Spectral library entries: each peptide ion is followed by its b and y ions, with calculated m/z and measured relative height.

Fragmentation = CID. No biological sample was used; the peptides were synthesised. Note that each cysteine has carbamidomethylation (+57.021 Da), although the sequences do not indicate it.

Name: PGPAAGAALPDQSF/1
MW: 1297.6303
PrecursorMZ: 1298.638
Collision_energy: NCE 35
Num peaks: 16
394.2085 10 b5
451.2299 4 b6
522.2671 13 b7
593.2566 53 y5
706.3406 100 y6
777.3777 3 y7
803.4410 1 b10
848.4149 2 y8
905.4363 2 y9
918.4680 23 b11
976.4734 3 y10
1046.5265 5 b12
1047.5105 17 y11
1133.5586 7 b13
1144.5634 2 y12
1201.5848 1 y13

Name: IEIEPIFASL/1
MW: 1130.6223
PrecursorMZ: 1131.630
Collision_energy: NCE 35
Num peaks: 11
437.2395 3 y4
485.2606 4 b4
582.3134 10 b5
647.3763 100 y6
695.3974 23 b6
776.4189 15 y7
842.4658 48 b7
889.5029 13 y8
913.5029 98 b8
1000.5350 66 b9
1018.5455 6 y9

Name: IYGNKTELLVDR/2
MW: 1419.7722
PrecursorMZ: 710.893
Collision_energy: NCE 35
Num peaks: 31
277.1547 9 b2
290.1459 20 y2
334.1761 4 b3
339.1845 4 b6(2+)
372.7162 12 y6(2+)
389.2143 31 y3
403.7058 2 b7(2+)
423.2400 3 y7(2+)
448.2191 4 b4
460.2478 3 b8(2+)
487.2875 4 y8(2+)
502.2984 35 y4
544.3090 17 y9(2+)
566.3240 3 b10(2+)
572.8196 97 y10(2+)
576.3140 38 b5
615.3824 33 y5
623.8375 8 b11(2+)
654.3513 100 y11(2+)
677.3617 23 b6
744.4250 31 y6
806.4043 14 b7
845.4727 90 y7
919.4883 22 b8
973.5677 5 y8
1032.5724 27 b9
1087.6106 6 y9
1131.6409 21 b10
1144.6321 52 y10
1246.6677 10 b11
1307.6954 2 y11

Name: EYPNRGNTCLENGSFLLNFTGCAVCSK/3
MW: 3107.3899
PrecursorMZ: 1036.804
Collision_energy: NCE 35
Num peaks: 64
362.6595 2 y6(2+)
391.1702 2 y7(2+)
394.1755 27 y3
416.1908 4 b7(2+)
441.6940 4 y8(2+)
466.7147 4 b8(2+)
493.2439 12 y4
515.2283 7 y9(2+)
546.7300 5 b9(2+)
564.2810 14 y5
572.2497 4 y10(2+)
603.2720 9 b10(2+)
660.3100 12 b5
667.7933 4 b11(2+)
685.3338 7 y12(2+)
717.3315 9 b6
724.3116 30 y6
753.3255 11 b13(2+)
758.8680 11 y13(2+)
781.3331 57 y7
796.8416 20 b14(2+)
802.3840 7 y14(2+)
830.8947 16 y15(2+)
831.3744 9 b7
870.3757 20 b15(2+)
882.3808 100 y8
887.9162 21 y16(2+)
926.9178 41 b16(2+)
932.4221 18 b8
952.4375 30 y17(2+)
983.4598 62 b17(2+)
1008.9795 54 y18(2+)
1029.4492 20 y9
1040.4813 2 b18(2+)
1088.9949 14 y19(2+)
1092.4528 12 b9
1114.0155 36 b19(2+)
1139.5187 9 y20(2+)
1143.4922 82 y10
1164.5393 18 b20(2+)
1196.5402 11 y21(2+)
1205.5367 20 b10
1225.0509 18 y22(2+)
1256.5762 46 y11
1273.0654 9 b22(2+)
1303.1014 9 y23(2+)
1308.5840 11 b23(2+)
1334.5793 18 b11
1358.1182 70 b24(2+)
1360.1229 18 y24(2+)
1369.6603 30 y12
1408.6493 29 y25(2+)
1438.1334 34 b25(2+)
1448.6223 9 b12
1481.6495 12 b26(2+)
1490.1809 4 y26(2+)
1505.6438 7 b13
1516.7286 14 y13
1592.6758 4 b14
1603.7607 5 y14
1660.7822 5 y15
1739.7443 2 b15
1774.8251 4 y16
1852.8282 4 b16

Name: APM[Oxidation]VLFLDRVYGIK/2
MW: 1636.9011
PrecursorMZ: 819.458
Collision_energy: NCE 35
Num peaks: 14
317.2183 12 y3
480.2816 25 y4
675.3535 12 b6
735.4512 100 y6
783.9393 12 y13(2+)
850.4781 25 y7
903.4645 25 b8
963.5622 25 y8
1110.6306 50 y9
1158.6340 12 b10
1223.7147 25 y10
1321.6973 25 b11
1322.7831 12 y11
1491.8029 25 b13

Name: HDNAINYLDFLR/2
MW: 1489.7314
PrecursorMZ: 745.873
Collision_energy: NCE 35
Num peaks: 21
253.0931 31 b2
288.2030 4 y2
367.1360 10 b3
414.6854 1 b7(2+)
435.2714 63 y3
438.1732 31 b4
550.2984 22 y4
551.2573 40 b5
663.3824 24 y5
665.3002 16 b6
826.4457 31 y6
828.3635 15 b7
940.4887 100 y7
941.4476 68 b8
1053.5728 55 y8
1056.4745 48 b9
1124.6099 41 y9
1203.5430 5 b10
1238.6528 86 y10
1316.6270 7 b11
1353.6797 43 y11

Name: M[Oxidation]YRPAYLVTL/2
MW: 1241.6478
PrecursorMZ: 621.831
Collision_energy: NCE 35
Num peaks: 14
233.1496 23 y2
332.2180 3 y3
445.3021 10 y4
456.2258 9 b7(2+)
467.2071 3 b3
505.7600 35 b8(2+)
548.3135 6 y9(2+)
556.2839 100 b9(2+)
608.3654 2 y5
635.2970 2 b5
776.4553 2 y7
798.3604 20 b6
911.4444 14 b7
1010.5128 50 b8